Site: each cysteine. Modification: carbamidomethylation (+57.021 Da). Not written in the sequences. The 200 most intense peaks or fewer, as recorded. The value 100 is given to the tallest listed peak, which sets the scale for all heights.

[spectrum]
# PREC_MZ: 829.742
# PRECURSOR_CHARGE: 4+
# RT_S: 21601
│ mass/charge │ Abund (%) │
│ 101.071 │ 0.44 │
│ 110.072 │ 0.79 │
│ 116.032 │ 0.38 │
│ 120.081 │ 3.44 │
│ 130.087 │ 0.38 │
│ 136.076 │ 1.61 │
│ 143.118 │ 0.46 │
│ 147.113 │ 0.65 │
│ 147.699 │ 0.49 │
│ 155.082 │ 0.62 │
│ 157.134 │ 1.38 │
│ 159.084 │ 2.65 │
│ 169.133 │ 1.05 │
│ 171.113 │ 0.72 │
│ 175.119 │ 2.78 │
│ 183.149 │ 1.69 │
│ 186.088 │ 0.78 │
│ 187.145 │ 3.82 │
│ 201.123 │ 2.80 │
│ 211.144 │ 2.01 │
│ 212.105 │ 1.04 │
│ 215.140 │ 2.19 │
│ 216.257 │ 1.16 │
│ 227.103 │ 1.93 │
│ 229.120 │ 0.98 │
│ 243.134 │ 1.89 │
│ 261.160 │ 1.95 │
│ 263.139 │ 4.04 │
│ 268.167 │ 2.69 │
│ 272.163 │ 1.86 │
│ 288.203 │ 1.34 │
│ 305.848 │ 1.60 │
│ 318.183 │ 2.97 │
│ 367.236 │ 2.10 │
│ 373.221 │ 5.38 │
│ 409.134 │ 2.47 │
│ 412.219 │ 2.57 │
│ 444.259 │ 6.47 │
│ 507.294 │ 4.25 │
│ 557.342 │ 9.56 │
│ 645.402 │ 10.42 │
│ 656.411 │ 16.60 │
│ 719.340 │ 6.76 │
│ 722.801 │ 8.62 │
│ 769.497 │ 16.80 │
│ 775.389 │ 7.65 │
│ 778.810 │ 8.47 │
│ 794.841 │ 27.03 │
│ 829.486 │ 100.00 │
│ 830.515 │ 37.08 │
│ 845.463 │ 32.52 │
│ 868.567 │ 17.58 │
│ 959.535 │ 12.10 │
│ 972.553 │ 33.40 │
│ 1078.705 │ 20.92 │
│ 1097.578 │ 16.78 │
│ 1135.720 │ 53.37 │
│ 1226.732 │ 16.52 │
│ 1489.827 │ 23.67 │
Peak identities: y11 at 1135.72 | y10 at 1078.71 | y8 at 868.57 | y7 at 769.50 | y6 at 656.41 | b6 at 645.40 | y5 at 557.34 | y4 at 444.26 | y3 at 373.22 | int PPLAQ at 507.29 | a2 at 187.15 | imm F at 120.08 | int LGF at 318.18 | y1 at 175.12 | int LPG at 268.17 | b2 at 215.14 | int PGLV at 367.24 | int LP at 211.14 | int FL at 261.16 | b3 at 272.16 | int LP-CO at 183.15 | imm H at 110.07 | int QG at 186.09 | int LG at 171.11 | int PG at 155.08 | int LG-CO at 143.12 | imm Q at 101.07
Sequence: TLGFLLPGLVHAAAQPPLAQGQGPIVLVLAPTR
Estimated confidence: 90%
Modified residues: none
Calculated mass: 3314.9231 Da
Intensity explained: 35%
Cleavages seen: 12 of 32
Residues whose order the peaks leave open: T1-L2, F4-L6, P7-Q22, P24-I25, P31-T32

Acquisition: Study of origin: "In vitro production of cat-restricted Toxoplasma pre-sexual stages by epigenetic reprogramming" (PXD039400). The study covers Homo sapiens and Toxoplasma gondii RH. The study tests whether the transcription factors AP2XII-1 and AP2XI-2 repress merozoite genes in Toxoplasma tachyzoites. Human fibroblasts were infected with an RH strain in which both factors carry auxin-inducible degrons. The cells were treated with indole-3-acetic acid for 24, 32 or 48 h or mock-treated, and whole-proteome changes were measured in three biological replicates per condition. Experimental condition: strain: RH AP2XII-1 mAID / AP2XI-2 mAID; material: infected human foreskin fibroblast cells; genotype: AP2XII-1 and AP2XI-2 conditional double knockdown (auxin-inducible degron); treatment: indole-3-acetic acid (AP2 depletion); time: 48 h; medium: DMEM with 10% fetal bovine serum. Digestion was done with trypsin. Mass spectrometer: Q Exactive HF.